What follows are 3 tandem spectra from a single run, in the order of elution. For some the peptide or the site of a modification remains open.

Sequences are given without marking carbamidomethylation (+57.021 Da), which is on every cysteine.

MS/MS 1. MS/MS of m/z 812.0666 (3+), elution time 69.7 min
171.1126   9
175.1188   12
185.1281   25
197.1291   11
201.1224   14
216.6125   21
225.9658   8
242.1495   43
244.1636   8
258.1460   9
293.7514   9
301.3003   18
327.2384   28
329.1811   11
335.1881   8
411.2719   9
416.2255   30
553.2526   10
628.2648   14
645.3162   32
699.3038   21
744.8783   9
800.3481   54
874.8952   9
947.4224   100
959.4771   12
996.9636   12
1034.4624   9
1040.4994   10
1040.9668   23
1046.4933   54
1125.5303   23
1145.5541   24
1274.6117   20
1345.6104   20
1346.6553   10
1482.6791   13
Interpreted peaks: int LG at 171.1126; y(1) at 175.1188; b(2) at 185.1281; int IS at 201.1224; b(3) at 242.1495; int GIS at 258.1460; y(4) at 416.2255; y(6) at 628.2648; b(12)(2+) at 645.3162; y(7) at 699.3038; y(8) at 800.3481; y(16)(2+) at 874.8952; y(9) at 947.4224; y(18)(2+) at 996.9636; y(10) at 1046.4933; y(21)(2+) at 1125.5303; y(11) at 1145.5541; y(12) at 1274.6117; y(14) at 1482.6791
Hits:
1. ALGISPFHEHAEVVFTAN(-nh3)DSGPR (prob. 0.75)

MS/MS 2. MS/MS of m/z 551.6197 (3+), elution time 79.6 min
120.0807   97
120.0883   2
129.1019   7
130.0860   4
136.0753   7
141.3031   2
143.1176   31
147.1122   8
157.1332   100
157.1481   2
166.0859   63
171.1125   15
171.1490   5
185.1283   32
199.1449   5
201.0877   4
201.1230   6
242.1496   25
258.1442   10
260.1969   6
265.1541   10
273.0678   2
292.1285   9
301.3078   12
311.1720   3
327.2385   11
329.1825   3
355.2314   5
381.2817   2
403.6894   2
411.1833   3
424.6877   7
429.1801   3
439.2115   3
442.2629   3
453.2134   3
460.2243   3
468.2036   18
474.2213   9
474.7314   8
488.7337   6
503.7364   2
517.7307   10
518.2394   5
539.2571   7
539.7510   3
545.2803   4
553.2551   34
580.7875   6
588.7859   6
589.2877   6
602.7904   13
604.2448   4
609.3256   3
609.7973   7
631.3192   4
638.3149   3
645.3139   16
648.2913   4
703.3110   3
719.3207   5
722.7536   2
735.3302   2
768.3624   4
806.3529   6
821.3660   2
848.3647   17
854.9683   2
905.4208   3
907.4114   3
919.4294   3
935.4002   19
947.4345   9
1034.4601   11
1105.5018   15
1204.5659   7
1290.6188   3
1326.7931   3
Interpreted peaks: F immonium at 120.0807; int LG-CO at 143.1176; a(2) at 157.1332; y(1) at 166.0859; int LG at 171.1125; int VV-CO at 171.1490; b(2) at 185.1283; int VV at 199.1449; int AE at 201.0877; int IS at 201.1230; b(3) at 242.1496; int GIS at 258.1442; y(2) at 265.1541; a(4) at 327.2385; b(4) at 355.2314; b(5) at 442.2629; b(10)(2+) at 545.2803; b(11)(2+) at 580.7875; b(12)(2+) at 645.3139; int PFHEH at 648.2913; int PFHEHA at 719.3207
Hits:
1. ALGISPFHEHAEVVF (prob. 0.99)
Explained intensity: 56%
From protein: Transthyretin (TTR, P02766)
Position in protein: 101-115

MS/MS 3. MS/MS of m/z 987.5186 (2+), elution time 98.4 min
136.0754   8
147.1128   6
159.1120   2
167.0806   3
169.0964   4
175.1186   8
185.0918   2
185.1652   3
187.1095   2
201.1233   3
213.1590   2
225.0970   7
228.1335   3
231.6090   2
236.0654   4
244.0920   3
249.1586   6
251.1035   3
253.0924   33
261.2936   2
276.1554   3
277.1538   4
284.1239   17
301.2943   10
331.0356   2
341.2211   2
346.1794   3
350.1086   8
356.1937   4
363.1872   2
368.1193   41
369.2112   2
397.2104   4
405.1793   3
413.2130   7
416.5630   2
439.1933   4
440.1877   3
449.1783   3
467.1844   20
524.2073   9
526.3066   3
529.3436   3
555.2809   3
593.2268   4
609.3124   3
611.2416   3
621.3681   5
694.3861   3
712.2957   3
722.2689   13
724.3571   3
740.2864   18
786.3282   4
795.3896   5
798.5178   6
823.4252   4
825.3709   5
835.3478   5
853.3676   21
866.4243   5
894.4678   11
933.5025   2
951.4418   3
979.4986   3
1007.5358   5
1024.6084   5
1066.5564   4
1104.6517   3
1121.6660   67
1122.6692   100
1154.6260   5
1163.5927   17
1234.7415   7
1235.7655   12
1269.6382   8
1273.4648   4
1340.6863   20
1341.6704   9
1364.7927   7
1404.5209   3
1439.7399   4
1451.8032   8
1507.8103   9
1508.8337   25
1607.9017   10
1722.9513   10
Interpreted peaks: y(1) at 175.1186; a(2) at 225.0970; b(2) at 253.0924; int PEG at 284.1239; b(3)-H2O at 350.1086; b(3) at 368.1193; a(4) at 439.1933; b(4)-H2O at 449.1783; b(4) at 467.1844; b(5) at 524.2073; y(5) at 529.3436; b(6)-H2O at 593.2268; b(6) at 611.2416; b(7)-H2O at 722.2689; b(7) at 740.2864; y(8) at 798.5178; a(8) at 825.3709; b(8)-H2O at 835.3478; b(8) at 853.3676; y(10) at 1024.6084; y(11) at 1121.6660; y(12) at 1234.7415
Hits:
1. DHDVGSELPPEGVLGALLR (prob. 0.99)
Explained intensity: 41%
From protein: ProSAAS (PCSK1N, Q9UHG2)
Position in protein: 223-241

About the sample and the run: Material from Homo sapiens was analysed. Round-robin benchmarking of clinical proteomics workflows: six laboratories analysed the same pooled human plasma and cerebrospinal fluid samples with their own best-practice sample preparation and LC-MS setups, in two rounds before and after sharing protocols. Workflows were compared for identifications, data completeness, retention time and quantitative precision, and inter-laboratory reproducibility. Digestion was done with trypsin. Frag. method: HCD.